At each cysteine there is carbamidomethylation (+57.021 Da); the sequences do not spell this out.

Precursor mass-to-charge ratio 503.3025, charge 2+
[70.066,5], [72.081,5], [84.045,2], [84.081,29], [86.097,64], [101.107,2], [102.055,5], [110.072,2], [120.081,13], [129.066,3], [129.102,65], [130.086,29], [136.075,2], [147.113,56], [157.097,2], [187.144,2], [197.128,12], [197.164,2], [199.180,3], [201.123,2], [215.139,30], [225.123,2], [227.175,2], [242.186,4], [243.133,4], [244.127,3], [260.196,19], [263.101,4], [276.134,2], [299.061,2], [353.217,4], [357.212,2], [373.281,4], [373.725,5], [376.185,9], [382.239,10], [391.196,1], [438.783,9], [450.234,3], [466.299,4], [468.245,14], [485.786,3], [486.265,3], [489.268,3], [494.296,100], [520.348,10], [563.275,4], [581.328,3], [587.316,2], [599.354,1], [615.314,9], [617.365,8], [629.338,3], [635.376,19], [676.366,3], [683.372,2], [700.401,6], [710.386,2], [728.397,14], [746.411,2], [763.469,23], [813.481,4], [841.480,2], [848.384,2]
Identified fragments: y_1 +K = 147.113, y_2 +L = 260.196, y_3 +L = 373.281, y_4 +F = 520.348, y_5 +D = 635.376, y_6 +K = 763.469, y_6(2+) = 382.239, y_7(2+) +I = 438.783, b_2 +EI = 243.133, b_6 = 746.411, y_1-H2O = 129.102, y_1-NH3 = 130.086, y_2-H2O = 242.186, y_5-H2O = 617.365, y_6-NH3(2+) = 373.725, b_2-H2O = 225.123, b_3-H2O = 353.217, b_4-H2O = 468.245, b_5-H2O = 615.314, b_6-H2O = 728.397, b_7-H2O = 841.480, a_1 = 102.055, a_2 = 215.139, parent-H2O(2+) = 494.296, internal-LL-CO = 199.180, internal-LL = 227.175, internal-KD = 244.127, internal-DF = 263.101, internal-IKD = 357.212, internal-DFL = 376.185, internal-KDF = 391.196, internal-DFLL = 489.268, immonium E-H2O = 84.045, immonium K-NH3 = 84.081, immonium L/I = 86.097, immonium K = 101.107, immonium F = 120.081
Match: EIKDFLLK
Posterior probability: 99%
Next best: -
PTMs: none; Elemental formula: C48H80N10O13; Backbone bonds with an ion: 7 of 7; Taxon: Nezara viridula; Measured neutral mass: 1004.590 Da; Residues whose order the peaks leave open: none

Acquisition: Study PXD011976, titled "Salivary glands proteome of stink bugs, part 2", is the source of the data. The sample was obtained from Nezara viridula. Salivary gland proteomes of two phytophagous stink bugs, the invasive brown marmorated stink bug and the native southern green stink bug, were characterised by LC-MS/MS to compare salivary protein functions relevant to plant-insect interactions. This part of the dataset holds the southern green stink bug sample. Salivary glands from four mature females dissected, crushed and sonicated in extraction buffer; reduced, alkylated, cleaned up with a 2D Clean-Up Kit, digested in solution with trypsin; LC-MS/MS on Q Exactive Plus, positive ion mode. Sample conditions: material: salivary glands; sex and stage: mature female; extract: soluble protein extract, trypsin digest. Peptides were generated by digestion with trypsin. Instrument for these spectra: Q Exactive Plus.